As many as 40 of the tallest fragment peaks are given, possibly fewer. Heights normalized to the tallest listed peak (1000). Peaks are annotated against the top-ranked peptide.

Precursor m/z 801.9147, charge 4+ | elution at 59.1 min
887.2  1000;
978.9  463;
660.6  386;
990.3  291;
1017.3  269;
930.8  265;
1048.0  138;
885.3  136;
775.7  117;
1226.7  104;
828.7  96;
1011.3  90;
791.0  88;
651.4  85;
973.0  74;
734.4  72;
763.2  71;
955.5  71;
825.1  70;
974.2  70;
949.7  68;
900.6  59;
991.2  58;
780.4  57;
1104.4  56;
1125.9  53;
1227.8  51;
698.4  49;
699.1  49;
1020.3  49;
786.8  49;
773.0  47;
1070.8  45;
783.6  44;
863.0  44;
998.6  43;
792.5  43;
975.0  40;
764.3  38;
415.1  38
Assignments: {"955.5": "y8+", "763.2": "y13++", "828.7": "y14++ +M", "885.3": "y15++ +L", "990.3": "y17++ +PL", "660.6": "y17+++", "998.6": "b8+", "1226.7": "b10+ +ID", "775.7": "b13++ +PLL", "1125.9": "b19++", "1227.8": "b10+ isotope"}
Putative IDs:
- VDSFLNH(+57.02)QIDPLLMQRIGDEFASRFAK 0.30
- (+57.02)-VDSFLNHQIDPLLMQRIGDEFASRFAK 0.25
- VD(+57.02)SFLNHQIDPLLMQRIGDEFASRFAK 0.15
- VDSFLNHQID(+57.02)PLLMQRIGDEFASRFAK 0.05
The doubt is over which residue is modified.
Measured neutral mass: 3203.630 Da

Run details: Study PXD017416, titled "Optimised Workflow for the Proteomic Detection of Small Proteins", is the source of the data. organism=Bacillus subtilis subsp. subtilis str. 168. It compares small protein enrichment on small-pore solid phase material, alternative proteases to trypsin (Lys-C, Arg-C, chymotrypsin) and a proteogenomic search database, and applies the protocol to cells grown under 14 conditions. Cells sonicated; optional small-protein enrichment on 8.5 nm pore styrene-divinylbenzene resin; TCEP/iodoacetamide; digestion with trypsin, Lys-C or Arg-C (RapiGest in main experiment); C18 tips; nanoLC C18 20 cm; top20 CID on Orbitrap Elite or top10 HCD on Q Exactive. Conditions of this sample: strain: 168 trp+; material: cells (intracellular proteins); extract: Lys-C digest; method: LTQ Orbitrap Elite, CID. The digest was prepared with trypsin. Peptide fragmentation: CID. Low-resolution MS/MS; allow 0.5 m/z on fragment masses.